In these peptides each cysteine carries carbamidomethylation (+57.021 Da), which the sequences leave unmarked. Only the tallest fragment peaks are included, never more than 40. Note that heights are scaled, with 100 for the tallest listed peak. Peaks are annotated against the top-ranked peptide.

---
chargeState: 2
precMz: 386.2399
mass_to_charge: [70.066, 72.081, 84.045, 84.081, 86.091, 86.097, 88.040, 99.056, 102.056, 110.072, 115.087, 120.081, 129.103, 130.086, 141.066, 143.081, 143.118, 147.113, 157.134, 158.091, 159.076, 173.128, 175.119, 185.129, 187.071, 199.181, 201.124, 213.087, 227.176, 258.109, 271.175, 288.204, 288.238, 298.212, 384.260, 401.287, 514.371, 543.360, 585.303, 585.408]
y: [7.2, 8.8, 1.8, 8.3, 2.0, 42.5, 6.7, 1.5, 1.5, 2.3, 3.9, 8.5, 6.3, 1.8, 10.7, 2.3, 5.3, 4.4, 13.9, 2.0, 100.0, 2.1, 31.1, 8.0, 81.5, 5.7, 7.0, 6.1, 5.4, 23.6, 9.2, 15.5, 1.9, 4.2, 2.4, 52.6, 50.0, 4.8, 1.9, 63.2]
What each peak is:
175.119  y_1 +R
288.204  y_2 +L
401.287  y_3 +L
514.371  y_4 +L
585.408  y_5 +A
187.071  b_2 +DA
258.109  b_3 +A
158.091  y_1-17
271.175  y_2-17
384.260  y_3-17
88.040  a_1
159.076  a_2
115.087  internal AA-28
143.081  internal AA
157.134  internal AL-28
185.129  internal AL
199.181  internal LL-28
227.176  internal LL
298.212  internal ALL
86.097  imm(L/I)
Suggested sequence: DAALLLR
Est. probability: 99%
Modified residues: none | Theoretical neutral mass: 770.4650 Da | Mass error: +0.3 ppm | Intensity explained: 85% | Bond coverage: 5 of 6 | Neutral mass: 770.465 Da | Stretches of unproven order: D1-A2

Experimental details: Sample from Verticillium dahliae JR2. Experimental condition: strain: JR2; material: mycelium; medium: simulated xylem medium; time: 2 days; extract: GFP pull-down eluate. The proteins underwent trypsin digestion. Recorded on Q Exactive HF. These are deconvoluted peaks, so an ion of higher charge, the precursor included, can appear at its 1+ m/z.